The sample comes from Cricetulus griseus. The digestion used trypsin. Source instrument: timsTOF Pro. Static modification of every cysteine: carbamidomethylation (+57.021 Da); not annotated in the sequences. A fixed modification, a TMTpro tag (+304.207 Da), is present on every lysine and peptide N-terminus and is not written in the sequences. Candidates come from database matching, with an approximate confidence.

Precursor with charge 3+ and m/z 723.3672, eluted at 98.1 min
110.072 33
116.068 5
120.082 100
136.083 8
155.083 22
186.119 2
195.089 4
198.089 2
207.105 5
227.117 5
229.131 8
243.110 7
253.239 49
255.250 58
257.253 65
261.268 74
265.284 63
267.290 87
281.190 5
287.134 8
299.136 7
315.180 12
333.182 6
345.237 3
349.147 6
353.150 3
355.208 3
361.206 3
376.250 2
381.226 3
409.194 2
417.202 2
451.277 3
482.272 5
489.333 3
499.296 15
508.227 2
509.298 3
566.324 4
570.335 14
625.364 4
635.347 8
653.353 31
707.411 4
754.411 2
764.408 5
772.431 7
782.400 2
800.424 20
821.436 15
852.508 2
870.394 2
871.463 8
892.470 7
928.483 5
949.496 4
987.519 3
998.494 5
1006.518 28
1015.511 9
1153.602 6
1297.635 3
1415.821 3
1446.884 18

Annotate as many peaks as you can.
y5 = 499.296, y6 +A = 570.335, y8 +GH = 764.408, y9 +G = 821.436, y10 +A = 892.470, y11 +G = 949.496, y12 +G = 1006.518, y15 +GSF = 1297.635, b2 +FG = 509.298, b3 +G = 566.324, b4 +S = 653.353, b5 +F = 800.424, b6 +A = 871.463, b7 +G = 928.483, b8 +S = 1015.511, y2-17 = 229.131, y5-17 = 482.272, b4-18 = 635.347, b5-18 = 782.400, a4 = 625.364, a5 = 772.431, a8 = 987.519, int GGAG = 243.110, int GGSF = 349.147, immonium H = 110.072, immonium F = 120.082

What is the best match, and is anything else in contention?
FGGSFAGSFGGAGGHAPGVAR
Estimated confidence: 0.99
Other possibilities: none in contention